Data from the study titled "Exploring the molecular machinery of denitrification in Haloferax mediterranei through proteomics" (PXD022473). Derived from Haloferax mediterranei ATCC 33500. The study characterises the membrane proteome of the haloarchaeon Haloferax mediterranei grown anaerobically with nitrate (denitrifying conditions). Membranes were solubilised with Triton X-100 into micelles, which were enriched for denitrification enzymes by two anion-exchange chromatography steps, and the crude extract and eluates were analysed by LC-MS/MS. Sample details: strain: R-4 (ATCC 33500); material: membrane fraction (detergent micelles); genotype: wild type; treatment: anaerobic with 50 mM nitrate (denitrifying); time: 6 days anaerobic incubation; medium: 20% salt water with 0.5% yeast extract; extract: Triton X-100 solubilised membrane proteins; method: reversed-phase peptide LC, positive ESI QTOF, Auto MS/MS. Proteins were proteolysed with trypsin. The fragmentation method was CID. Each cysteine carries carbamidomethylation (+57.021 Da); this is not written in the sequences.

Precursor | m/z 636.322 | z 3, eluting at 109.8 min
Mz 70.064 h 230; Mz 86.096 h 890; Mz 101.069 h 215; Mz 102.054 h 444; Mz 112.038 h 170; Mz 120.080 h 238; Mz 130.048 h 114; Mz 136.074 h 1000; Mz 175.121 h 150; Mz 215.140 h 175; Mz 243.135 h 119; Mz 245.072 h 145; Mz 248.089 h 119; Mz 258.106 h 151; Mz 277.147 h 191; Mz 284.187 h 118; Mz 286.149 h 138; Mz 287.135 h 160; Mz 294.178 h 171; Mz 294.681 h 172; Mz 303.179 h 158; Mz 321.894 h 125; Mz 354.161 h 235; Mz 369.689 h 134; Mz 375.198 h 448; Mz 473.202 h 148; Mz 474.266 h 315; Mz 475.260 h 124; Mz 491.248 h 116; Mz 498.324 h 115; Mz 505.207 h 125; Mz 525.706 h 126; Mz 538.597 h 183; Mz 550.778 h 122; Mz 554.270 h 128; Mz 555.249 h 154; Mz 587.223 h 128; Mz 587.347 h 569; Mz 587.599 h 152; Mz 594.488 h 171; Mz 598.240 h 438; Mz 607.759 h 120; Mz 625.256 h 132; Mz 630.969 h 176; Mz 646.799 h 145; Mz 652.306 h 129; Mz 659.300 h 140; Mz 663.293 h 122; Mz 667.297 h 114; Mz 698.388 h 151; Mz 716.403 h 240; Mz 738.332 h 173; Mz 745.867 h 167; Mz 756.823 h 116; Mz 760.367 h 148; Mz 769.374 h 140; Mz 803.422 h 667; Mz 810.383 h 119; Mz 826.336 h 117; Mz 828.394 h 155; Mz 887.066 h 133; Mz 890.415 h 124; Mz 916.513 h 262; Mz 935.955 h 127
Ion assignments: 175.121 -> y1+ +R | 375.198 -> y3+ +AE | 474.266 -> y4+ +V | 587.347 -> y5+ +L | 294.178 -> y5++ | 716.403 -> y6+ +E | 803.422 -> y7+ +S | 916.513 -> y8+ +L | 243.135 -> b2+ +EL | 828.394 -> b7+ | 286.149 -> y2-H2O+ | 287.135 -> y2-NH3+ | 698.388 -> y6-H2O+ | 354.161 -> b3-H2O+ | 598.240 -> b5-H2O+ | 810.383 -> b7-H2O+ | 102.054 -> a1+ | 215.140 -> a2+ | 491.248 -> int DVLY | 86.096 -> imm(L/I) | 136.074 -> imm(Y)
Best candidate: ELEEDVLYLSELVAER (confidence 0.90)
Chemical formula: C84H135N19O31 | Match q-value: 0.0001 | From protein: Phosphate-specific transport system accessory protein PhoU (phoU2, I3R763) | Residues: 12-27 | Protein's organism: Haloferax mediterranei | Precursor neutral mass: 1905.944 Da